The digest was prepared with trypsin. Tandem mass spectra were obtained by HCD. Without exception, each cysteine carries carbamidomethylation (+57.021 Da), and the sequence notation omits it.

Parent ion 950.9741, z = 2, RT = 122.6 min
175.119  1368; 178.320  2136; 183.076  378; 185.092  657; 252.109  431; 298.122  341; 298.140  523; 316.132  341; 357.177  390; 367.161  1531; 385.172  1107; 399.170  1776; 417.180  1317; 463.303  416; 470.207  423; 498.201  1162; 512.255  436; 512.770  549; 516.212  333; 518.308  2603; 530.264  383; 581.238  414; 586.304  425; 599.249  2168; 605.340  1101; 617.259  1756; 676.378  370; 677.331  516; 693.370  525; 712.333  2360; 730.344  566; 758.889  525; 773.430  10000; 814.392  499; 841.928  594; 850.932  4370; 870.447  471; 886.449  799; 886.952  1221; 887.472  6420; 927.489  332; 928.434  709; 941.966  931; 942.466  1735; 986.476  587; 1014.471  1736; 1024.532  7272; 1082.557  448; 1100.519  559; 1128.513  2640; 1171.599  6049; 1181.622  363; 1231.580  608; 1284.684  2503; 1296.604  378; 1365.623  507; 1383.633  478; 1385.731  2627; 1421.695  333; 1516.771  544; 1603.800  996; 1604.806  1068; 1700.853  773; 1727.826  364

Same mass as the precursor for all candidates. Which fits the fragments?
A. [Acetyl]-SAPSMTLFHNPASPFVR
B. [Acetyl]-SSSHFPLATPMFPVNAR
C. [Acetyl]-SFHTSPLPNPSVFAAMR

The answer is A, [Acetyl]-SAPSMTLFHNPASPFVR. Matched b and y ions per candidate: 28 for A, 2 for B and 3 for C.

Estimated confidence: 0.99
Explained peaks: 175.119 [y1]; 518.308 [y4]; 605.340 [y5]; 676.378 [y6]; 773.430 [y7]; 887.472 [y8]; 1024.532 [y9]; 512.770 [y9 2+]; 1171.599 [y10]; 586.304 [y10 2+]; 1284.684 [y11]; 1385.731 [y12]; 693.370 [y12 2+]; 1516.771 [y13]; 758.889 [y13 2+]; 1603.800 [y14]; 1700.853 [y15]; 850.932 [y15 2+]; 886.449 [y16 2+]; 298.140 [b3]; 385.172 [b4]; 516.212 [b5]; 617.259 [b6]; 730.344 [b7]; 1014.471 [b9]; 1128.513 [b10]; 1296.604 [b12]; 1383.633 [b13]; 870.447 [y8-NH3]; 841.928 [y15-H2O 2+]; 183.076 [b2-H2O]; 367.161 [b4-H2O]; 498.201 [b5-H2O]; 599.249 [b6-H2O]; 712.333 [b7-H2O]; 1365.623 [b13-H2O]; 357.177 [a4]; 986.476 [a9]; 1100.519 [a10]; 941.966 [precursor-H2O 2+]; 942.466 [precursor-NH3 2+]; 185.092 [PS internal]; 252.109 [HN internal]; 298.122 [PSM-H2O internal]; 316.132 [PSM internal]; 417.180 [PSMT internal]; 530.264 [PSMTL internal]; 677.331 [PSMTLF internal]; 886.952 [y16 2+ isotope]; 1604.806 [y14 isotope]